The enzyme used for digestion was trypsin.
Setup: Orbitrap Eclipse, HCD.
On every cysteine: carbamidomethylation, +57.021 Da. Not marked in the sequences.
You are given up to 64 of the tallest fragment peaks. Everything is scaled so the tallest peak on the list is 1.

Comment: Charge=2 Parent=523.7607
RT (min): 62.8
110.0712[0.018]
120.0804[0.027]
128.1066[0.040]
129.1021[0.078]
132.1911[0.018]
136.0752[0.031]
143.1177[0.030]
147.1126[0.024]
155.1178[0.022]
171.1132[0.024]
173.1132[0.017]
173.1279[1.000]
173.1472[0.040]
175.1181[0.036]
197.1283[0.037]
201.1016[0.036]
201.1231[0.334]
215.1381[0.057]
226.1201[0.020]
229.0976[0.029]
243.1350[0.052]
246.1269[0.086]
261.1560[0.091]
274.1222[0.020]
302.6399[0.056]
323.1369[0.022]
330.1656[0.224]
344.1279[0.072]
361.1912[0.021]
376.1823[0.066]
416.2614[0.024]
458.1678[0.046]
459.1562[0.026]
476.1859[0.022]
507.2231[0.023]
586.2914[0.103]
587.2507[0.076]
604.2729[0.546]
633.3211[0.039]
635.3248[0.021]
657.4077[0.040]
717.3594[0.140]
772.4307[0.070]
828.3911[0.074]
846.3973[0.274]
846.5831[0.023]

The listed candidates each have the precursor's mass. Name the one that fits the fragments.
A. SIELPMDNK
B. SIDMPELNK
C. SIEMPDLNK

A = SIELPMDNK. The b and y ions that match come to 10 for A, 4 for B and 6 for C.

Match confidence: 0.99
Explained peaks: y1+ at 147.1126 | y2+ at 261.1560 | y3+ at 376.1823 | y4+ at 507.2231 | y5+ at 604.2729 | y5++ at 302.6399 | y6+ at 717.3594 | y7+ at 846.3973 | b2+ at 201.1231 | b3+ at 330.1656 | y1-H2O+ at 129.1021 | y5-NH3+ at 587.2507 | y7-H2O+ at 828.3911 | a2+ at 173.1279 | int. IE-CO at 215.1381 | int. IE at 243.1350 | int. PMD at 344.1279 | int. PMDN at 458.1678